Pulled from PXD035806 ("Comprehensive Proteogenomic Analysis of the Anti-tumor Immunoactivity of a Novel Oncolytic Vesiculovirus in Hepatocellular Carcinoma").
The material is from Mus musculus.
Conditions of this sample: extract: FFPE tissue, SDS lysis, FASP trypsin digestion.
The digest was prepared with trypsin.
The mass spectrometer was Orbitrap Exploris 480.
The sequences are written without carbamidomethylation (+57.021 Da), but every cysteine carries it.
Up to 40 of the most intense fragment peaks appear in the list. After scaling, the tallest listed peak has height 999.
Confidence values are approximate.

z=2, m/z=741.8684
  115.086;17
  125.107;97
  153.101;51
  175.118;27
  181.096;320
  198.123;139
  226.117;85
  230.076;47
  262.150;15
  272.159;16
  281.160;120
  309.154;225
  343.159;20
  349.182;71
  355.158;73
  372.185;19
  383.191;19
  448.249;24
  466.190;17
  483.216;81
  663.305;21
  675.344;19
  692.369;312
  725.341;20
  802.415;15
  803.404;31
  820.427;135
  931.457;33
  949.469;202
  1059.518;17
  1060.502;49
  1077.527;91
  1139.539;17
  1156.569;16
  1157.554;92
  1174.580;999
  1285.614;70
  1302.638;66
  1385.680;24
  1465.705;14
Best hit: (+42.01)-SRQSSITFQSGSR, probable
Modified residues: acetylation on the N-terminus | Chemical formula: C60H99N21O23 | Theoretical neutral mass: 1481.7223 Da | Mass error: -0.0 ppm | Cleavages seen: 4 of 12 | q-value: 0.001 | Order taken from the database: S1-F8, S10-G11
Fragment assignments: {"y1": 175.118, "y2": 262.150, "b8-H2O": 931.457, "b8": 949.469, "b9-H2O": 1059.518, "b9-NH3": 1060.502, "b9": 1077.527}